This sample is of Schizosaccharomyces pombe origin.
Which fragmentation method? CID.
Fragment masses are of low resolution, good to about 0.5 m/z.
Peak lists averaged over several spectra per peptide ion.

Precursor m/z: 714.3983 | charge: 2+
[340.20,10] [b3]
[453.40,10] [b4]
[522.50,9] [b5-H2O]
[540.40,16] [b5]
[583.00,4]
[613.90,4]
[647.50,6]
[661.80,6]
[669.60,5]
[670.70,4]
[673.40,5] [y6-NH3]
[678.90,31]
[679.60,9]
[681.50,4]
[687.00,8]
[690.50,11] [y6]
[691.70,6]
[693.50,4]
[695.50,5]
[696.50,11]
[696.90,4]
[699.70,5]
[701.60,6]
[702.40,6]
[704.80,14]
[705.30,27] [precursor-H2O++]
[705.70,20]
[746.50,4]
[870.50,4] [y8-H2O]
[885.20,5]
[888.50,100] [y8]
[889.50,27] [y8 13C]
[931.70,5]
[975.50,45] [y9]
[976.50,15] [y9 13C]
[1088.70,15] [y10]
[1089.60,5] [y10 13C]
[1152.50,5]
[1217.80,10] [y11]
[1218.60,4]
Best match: PLELSPTPSIFAR
Chance of being right: 90%
Runners-up: nothing close
Modified residues: none
Molecular formula: C66H106N16O19
Bond coverage: 5 of 12
Protein: Probable sterol O-acyltransferase 2 (are2, Q9UU82)
Protein positions: 40-52
Species: Schizosaccharomyces pombe
Order taken from the database: P1-L2, P6-T7, P8-R13